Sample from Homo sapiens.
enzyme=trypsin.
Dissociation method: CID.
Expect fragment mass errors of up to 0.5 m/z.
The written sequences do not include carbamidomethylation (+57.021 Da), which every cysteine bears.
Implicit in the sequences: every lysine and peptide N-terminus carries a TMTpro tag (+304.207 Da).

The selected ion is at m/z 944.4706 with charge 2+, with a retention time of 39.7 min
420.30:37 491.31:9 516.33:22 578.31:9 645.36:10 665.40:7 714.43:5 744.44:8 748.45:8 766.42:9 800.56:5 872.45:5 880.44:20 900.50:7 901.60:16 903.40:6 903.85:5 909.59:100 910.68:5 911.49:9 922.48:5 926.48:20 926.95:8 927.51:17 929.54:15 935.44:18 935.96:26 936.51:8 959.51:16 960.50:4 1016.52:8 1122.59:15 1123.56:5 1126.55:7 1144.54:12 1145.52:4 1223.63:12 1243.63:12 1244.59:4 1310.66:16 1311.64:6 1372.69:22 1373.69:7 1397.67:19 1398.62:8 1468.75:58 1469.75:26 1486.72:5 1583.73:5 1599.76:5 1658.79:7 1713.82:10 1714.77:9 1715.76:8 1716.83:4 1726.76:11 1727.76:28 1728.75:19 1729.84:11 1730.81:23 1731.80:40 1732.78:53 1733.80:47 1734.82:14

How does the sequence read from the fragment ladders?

The neutral mass of the precursor (m/z 944.4706, 2+) is 1886.927 Da.

y ions read from the C-terminal end; the starting point is water plus a proton (19.018):
y 516.33: +497.31 = residues not identified by this step
y 645.36: +129.03 = E
y 744.44: +99.08 = V
y 872.45: +128.01 = Q
y 959.51: +87.06 = S
y 1122.59: +163.08 = Y
y 1223.63: +101.04 = T
y 1310.66: +87.03 = S
y 1397.67: +87.01 = S
y 1468.75: +71.08 = A
Step from the last y ion to MH+: 419.18 = D with the terminal +304.21

b ladder (N-terminus first), start = proton (1.007):
b1 420.30: +419.29 = D with the terminal +304.21
b2 491.31: +71.01 = A
b3 578.31: +87.00 = S
b4 665.40: +87.09 = S
b5 766.42: +101.02 = T
b6 929.54: +163.12 = Y
b7 1016.52: +86.98 = S
b8 1144.54: +128.02 = Q
b9 1243.63: +99.09 = V
b10 1372.69: +129.06 = E
b11 1486.72: +114.03 = N
b12 1599.76: +113.04 = L/I
b13 1713.82: +114.06 = N
The gap from the last b ion to the whole peptide (MH+, less water) is 156.10, which corresponds to R

Match = DASSTYSQVENLNR, mass (calc.) = 1886.929 Da. Caveat: nothing in these steps tells L from I.

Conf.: secure, 99%
Peaks accounted for: y4 (516.33); y5 (645.36); y6 (744.44); y7 (872.45); y8 (959.51); y9 (1122.59); y10 (1223.63); y11 (1310.66); y12 (1397.67); y13 (1468.75); b1 (420.30); b2 (491.31); b3 (578.31); b4 (665.40); b5 (766.42); b6 (929.54); b7 (1016.52); b8 (1144.54); b9 (1243.63); b10 (1372.69); b11 (1486.72); b12 (1599.76); b13 (1713.82); b5-H2O (748.45); b6-H2O (911.49); b8-H2O (1126.55); prec-H2O++ (935.44); y8 isotope (960.50); y9 isotope (1123.56); b8 isotope (1145.52); b9 isotope (1244.59); y11 isotope (1311.64); b10 isotope (1373.69); y12 isotope (1398.62); b13 isotope (1714.77)